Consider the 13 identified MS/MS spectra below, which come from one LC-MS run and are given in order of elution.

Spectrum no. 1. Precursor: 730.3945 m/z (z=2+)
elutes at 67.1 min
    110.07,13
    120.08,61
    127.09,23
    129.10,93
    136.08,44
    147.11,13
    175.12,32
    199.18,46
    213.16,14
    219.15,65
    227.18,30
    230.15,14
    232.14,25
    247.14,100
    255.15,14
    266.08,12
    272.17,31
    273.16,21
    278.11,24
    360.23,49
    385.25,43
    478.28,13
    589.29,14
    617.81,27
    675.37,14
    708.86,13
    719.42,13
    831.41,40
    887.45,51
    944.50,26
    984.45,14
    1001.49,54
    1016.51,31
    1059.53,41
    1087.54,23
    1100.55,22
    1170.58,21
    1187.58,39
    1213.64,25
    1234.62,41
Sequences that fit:
1. FVLVNPDGVDKEK - very strong
Precursor error: +1.8 ppm
From protein: 26S proteasome non-ATPase regulatory subunit 6 (NEMVEDRAFT_v1g195005, A7SZN8)
Location: 24-36
Precursor neutral mass: 1458.774 Da
Peak assignments:
Imm-F 120.08
y1-H2O 129.10
y1 147.11
a2 219.15
b2 247.14
b3 360.23
y6 675.37
y8 887.45
y9 1001.49
y11 1213.64

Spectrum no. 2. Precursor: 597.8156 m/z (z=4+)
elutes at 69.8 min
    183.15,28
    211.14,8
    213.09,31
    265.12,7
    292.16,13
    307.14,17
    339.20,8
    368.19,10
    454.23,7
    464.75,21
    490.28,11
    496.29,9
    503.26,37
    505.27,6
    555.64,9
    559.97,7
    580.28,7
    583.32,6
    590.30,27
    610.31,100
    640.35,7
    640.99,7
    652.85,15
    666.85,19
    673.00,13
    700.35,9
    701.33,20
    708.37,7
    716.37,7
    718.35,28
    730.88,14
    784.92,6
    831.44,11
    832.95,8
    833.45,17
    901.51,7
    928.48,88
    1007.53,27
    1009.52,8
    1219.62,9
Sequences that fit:
1. YKGYKPGGGVPDIQPIQSPVC(+57.02)K - very strong
Precursor error: +1.1 ppm
From protein: Uncharacterized protein (NEMVEDRAFT_v1g247512, A7SUN8)
Location: 42-63
Precursor neutral mass: 2387.233 Da
Peak assignments:
int(PI-CO) 183.15
int(PI) 211.14
int(PD) 213.09
b2 292.16
y2 307.14
int(IQP) 339.20
int(PGGGV) 368.19
int(PDIQ) 454.23
y8++ 464.75
y4 503.26
y5 590.30
b12++ 610.31
b5 640.35
b13++ 666.85
y6-H2O 700.35
y6-NH3 701.33
y6 718.35
b14++ 730.88
y7 831.44
y8 928.48
b10 1007.53
b12 1219.62

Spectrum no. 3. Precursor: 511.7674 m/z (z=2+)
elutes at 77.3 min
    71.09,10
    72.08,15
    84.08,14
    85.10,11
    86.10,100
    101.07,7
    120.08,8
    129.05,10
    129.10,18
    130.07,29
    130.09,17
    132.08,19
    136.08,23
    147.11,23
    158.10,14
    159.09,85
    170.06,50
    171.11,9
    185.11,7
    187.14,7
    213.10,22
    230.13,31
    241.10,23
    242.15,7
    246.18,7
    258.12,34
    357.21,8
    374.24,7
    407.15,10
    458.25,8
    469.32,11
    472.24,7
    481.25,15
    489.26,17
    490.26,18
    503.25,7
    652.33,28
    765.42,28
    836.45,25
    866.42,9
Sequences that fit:
1. WAIYDQVK - very strong
Precursor error: -3.0 ppm
From protein: Uncharacterized protein (NEMVEDRAFT_v1g246312, A7SN52)
Location: 55-62
Precursor neutral mass: 1021.520 Da
Peak assignments:
Imm-V 72.08
Imm-K-NH3 84.08
Imm-L/I 86.10
Imm-Q 101.07
y1-H2O 129.10
y1-NH3 130.09
Imm-Y 136.08
y1 147.11
Imm-W 159.09
a2 230.13
y2 246.18
b2 258.12
y3-NH3 357.21
y3 374.24
y4-NH3 472.24
y4 489.26
prec-NH3++ 503.25
y5 652.33
y6 765.42
y7 836.45

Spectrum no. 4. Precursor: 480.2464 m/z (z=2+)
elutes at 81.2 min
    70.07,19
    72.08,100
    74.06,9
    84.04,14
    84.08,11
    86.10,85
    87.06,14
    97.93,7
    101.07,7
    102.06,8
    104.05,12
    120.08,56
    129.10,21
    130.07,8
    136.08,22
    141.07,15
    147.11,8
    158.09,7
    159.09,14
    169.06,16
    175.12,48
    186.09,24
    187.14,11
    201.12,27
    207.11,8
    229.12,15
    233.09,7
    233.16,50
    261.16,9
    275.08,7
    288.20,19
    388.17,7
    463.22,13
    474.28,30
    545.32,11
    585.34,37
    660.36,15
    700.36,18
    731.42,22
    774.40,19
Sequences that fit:
1. ANNWWLR - very strong
Precursor error: +1.0 ppm
From protein: Bifunctional purine biosynthesis protein ATIC (NEMVEDRAFT_v1g170139, A7SFU6)
Location: 465-471
Precursor neutral mass: 958.478 Da
Peak assignments:
Imm-L/I 86.10
Imm-N 87.06
a2 158.09
Imm-W 159.09
b2-NH3 169.06
y1 175.12
b2 186.09
y2 288.20
y3 474.28
y4 660.36
y5 774.40

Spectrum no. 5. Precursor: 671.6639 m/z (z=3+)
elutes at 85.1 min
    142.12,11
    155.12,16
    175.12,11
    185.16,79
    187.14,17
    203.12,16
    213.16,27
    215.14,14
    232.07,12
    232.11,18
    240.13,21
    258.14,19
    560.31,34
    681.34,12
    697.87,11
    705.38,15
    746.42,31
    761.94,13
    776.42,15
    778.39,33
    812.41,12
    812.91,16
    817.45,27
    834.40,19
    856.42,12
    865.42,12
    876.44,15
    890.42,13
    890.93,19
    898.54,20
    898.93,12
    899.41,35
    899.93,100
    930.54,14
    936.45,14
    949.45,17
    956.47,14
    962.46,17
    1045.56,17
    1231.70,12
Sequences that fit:
1. FPGKPLAYNC(+57.02)SPSFNWK - strong
Precursor error: +4.2 ppm
From protein: isocitrate lyase (NEMVEDRAFT_v1g179675, A7RM89)
Location: 294-310
Precursor neutral mass: 2011.970 Da
Peak assignments:
y5 681.34
y6 778.39
y14++ 856.42
y7 865.42

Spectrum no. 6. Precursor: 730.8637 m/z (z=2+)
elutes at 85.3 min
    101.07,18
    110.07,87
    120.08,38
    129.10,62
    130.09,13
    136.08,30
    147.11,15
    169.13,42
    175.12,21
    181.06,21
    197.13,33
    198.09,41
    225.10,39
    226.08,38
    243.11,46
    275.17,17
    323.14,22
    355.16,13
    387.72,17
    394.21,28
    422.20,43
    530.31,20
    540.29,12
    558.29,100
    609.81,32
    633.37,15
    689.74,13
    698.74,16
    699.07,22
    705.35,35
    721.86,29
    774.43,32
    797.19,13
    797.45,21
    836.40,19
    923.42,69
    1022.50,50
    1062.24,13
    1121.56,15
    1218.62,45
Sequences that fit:
1. QNPVVSMFPGEAGK - very strong
Precursor error: -0.1 ppm
From protein: Protein DD3-3 (NEMVEDRAFT_v1g190366, A7SJ97)
Location: 364-377
Precursor neutral mass: 1459.713 Da
Peak assignments:
a1 101.07
Imm-F 120.08
y1-H2O 129.10
y1-NH3 130.09
y1 147.11
int(PV-CO) 169.13
int(PV) 197.13
b2-H2O 225.10
b2-NH3 226.08
b2 243.11
y3 275.17
b3-NH3 323.14
int(PGEA) 355.16
b4-NH3 422.20
y6 558.29
y12++ 609.81
y7 705.35
prec-H2O++ 721.86
y8 836.40
y9 923.42
y10 1022.50
y11 1121.56
y12 1218.62

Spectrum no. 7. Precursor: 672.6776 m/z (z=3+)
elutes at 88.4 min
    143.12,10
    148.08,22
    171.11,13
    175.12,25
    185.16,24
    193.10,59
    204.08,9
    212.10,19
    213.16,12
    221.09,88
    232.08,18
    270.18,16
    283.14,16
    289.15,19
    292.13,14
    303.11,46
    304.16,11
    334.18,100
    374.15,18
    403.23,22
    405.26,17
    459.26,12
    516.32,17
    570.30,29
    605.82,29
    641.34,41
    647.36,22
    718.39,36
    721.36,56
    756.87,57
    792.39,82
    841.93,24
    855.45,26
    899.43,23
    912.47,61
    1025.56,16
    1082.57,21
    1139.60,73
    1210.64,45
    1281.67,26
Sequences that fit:
1. YGLVAAC(+57.02)AAGGLGHAMIVER - very strong
Precursor error: +1.4 ppm
From protein: Trifunctional enzyme subunit beta, mitochondrial (NEMVEDRAFT_v1g120584, A7SJI9)
Location: 415-434
Precursor neutral mass: 2015.011 Da
Peak assignments:
int(GL-CO) 143.12
int(GL) 171.11
y1 175.12
int(LV-CO) 185.16
a2 193.10
int(AC(+57.02)-CO) 204.08
int(LV) 213.16
b2 221.09
int(AC(+57.02)) 232.08
int(GLV) 270.18
int(AAC(+57.02)) 303.11
y2 304.16
b3 334.18
int(AAC(+57.02)A) 374.15
y3 403.23
y4 516.32
y11++ 570.30
y12++ 605.82
y13++ 641.34
y5 647.36
y6 718.39
y14++ 721.36
y15++ 756.87
y16++ 792.39
y17++ 841.93
y7 855.45
y8 912.47
y9 1025.56
y10 1082.57
y11 1139.60
y12 1210.64
y13 1281.67

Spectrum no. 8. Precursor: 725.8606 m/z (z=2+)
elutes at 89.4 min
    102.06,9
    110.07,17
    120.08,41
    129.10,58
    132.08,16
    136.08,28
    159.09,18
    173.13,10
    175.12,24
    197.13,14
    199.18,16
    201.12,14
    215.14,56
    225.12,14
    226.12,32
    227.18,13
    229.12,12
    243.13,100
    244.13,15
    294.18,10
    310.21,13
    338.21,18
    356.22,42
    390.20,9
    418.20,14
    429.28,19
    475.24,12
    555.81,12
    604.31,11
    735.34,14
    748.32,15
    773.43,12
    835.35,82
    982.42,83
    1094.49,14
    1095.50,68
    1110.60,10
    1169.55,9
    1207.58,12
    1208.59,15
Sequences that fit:
1. ELILFSNTDNER - very strong
Precursor error: -2.3 ppm
From protein: DNA topoisomerase (ATP-hydrolyzing) (NEMVEDRAFT_v1g144180, A7T3B9)
Location: 108-119
Precursor neutral mass: 1449.707 Da
Peak assignments:
a1 102.06
Imm-F 120.08
y1 175.12
int(LI-CO) 199.18
a2 215.14
b2-H2O 225.12
int(LI) 227.18
b2 243.13
b3 356.22
y3 418.20
y6 748.32
y7 835.35
y8 982.42
y9 1095.50
y10 1208.59

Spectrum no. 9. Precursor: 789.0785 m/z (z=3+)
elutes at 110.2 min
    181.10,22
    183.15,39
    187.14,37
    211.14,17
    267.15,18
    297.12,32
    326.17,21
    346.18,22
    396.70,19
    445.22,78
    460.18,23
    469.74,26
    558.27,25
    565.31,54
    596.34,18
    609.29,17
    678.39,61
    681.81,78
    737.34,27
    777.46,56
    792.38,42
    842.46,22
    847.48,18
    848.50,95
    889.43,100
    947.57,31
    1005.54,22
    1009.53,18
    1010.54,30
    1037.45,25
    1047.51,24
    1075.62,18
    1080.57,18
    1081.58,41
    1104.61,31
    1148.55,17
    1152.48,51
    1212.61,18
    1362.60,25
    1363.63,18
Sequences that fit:
1. FFTIKPGDVVITGTPPGVGC(+57.02)FR - strong
Precursor error: -6.9 ppm
From protein: Fumarylacetoacetase-like C-terminal domain-containing protein (NEMVEDRAFT_v1g245160, A7SGM7)
Location: 251-272
Precursor neutral mass: 2364.214 Da
Peak assignments:
a2 267.15
y7++ 396.70
y8++ 445.22
y7 792.38
y8 889.43
b9 1005.54
y10 1047.51
b10 1104.61
y11 1148.55

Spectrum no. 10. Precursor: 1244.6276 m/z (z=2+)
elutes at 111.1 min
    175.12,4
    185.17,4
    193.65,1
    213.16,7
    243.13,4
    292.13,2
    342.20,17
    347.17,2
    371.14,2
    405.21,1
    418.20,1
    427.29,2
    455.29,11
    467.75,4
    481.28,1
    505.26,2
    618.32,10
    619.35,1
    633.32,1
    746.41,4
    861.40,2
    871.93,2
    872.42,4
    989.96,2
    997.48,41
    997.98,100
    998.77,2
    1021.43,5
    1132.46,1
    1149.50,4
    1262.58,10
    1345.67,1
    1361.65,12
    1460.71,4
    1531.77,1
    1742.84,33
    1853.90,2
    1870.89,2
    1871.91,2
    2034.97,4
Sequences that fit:
1. VIEIYQPNAVVLQC(+57.02)GADSLAGDR - very strong
Precursor error: -0.9 ppm
From protein: histone deacetylase (NEMVEDRAFT_v1g79092, A7RFA3)
Location: 249-271
Precursor neutral mass: 2487.241 Da
Peak assignments:
y1 175.12
a2 185.17
b2 213.16
int(IE) 243.13
int(YQ) 292.13
b3 342.20
y3 347.17
int(IYQ) 405.21
y4 418.20
a4 427.29
b4 455.29
int(PNAVV) 481.28
y6 618.32
b6 746.41
y9 861.40
y17++ 871.93
y10 1021.43
y11-NH3 1132.46
y11 1149.50
y12 1262.58
y13 1361.65
y14 1460.71
y15 1531.77
y17 1742.84
b17-NH3 1853.90
y18 1870.89

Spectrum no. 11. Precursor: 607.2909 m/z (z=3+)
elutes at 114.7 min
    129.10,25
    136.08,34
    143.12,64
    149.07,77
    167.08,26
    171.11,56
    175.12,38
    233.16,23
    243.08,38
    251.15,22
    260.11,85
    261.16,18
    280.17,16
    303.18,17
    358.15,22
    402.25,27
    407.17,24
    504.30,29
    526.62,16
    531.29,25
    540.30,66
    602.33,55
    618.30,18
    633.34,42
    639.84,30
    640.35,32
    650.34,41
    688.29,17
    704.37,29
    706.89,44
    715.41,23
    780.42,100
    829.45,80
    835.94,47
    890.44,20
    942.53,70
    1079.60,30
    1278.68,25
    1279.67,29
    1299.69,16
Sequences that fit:
1. IIAC(+57.02)DDLEDAAEMVVR - strong
Precursor error: +0.9 ppm
From protein: Succinate--CoA ligase [ADP-forming] subunit beta, mitochondrial (NEMVEDRAFT_v1g208385, A7S8F2)
Location: 400-415
Precursor neutral mass: 1818.851 Da
Peak assignments:
y1 175.12
y4 504.30
y5 633.34
b6 688.29
y6 704.37
y8 890.44

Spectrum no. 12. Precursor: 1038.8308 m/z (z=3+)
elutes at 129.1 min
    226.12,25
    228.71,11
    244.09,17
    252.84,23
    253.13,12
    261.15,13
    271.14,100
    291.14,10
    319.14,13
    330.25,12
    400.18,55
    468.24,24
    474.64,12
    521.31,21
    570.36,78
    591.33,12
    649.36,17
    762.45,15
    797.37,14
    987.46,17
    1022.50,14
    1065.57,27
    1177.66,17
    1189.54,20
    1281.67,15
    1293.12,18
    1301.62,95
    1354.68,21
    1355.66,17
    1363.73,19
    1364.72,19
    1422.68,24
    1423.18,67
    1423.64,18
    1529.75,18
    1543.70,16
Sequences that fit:
1. NGVELPEIARDDNYDFNFQDIQFLNK - strong
Precursor error: -0.8 ppm
From protein: DOMON domain-containing protein (NEMVEDRAFT_v1g79900, A7RFN8)
Location: 412-437
Precursor neutral mass: 3113.471 Da
Peak assignments:
b3-H2O 253.13
y2 261.15
b3 271.14
b4 400.18
y4 521.31
y5 649.36
y6 762.45
y21-NH3++ 1293.12
y21++ 1301.62
y23++ 1422.68
y23++ M+1 1423.18

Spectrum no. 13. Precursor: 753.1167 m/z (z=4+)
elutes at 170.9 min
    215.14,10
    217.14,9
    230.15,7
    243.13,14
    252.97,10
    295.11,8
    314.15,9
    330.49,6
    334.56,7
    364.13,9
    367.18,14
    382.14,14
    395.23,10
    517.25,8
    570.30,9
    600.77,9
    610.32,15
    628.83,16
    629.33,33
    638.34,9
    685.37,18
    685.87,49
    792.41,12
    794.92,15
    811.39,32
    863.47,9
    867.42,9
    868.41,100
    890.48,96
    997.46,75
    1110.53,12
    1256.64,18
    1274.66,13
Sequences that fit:
1. VPLFGFTGAPWTLMSYMIEGGGSTNFTK - strong
Precursor error: -2.5 ppm
From protein: Uroporphyrinogen decarboxylase (NEMVEDRAFT_v1g190553, A7SJQ0)
Location: 150-177
Precursor neutral mass: 3008.438 Da
Peak assignments:
int(TL) 215.14
y2-H2O 230.15
int(IE) 243.13
int(MSY) 382.14
y3 395.23
y5 610.32
y8 811.39
y9 868.41
b9 890.48
y10 997.46
y11 1110.53
b12-H2O 1256.64
b12 1274.66

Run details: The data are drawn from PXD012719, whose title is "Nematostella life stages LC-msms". The analysed material came from Nematostella vectensis. The protease here was trypsin. Spectra were acquired by HCD fragmentation; the instrument was Q Exactive.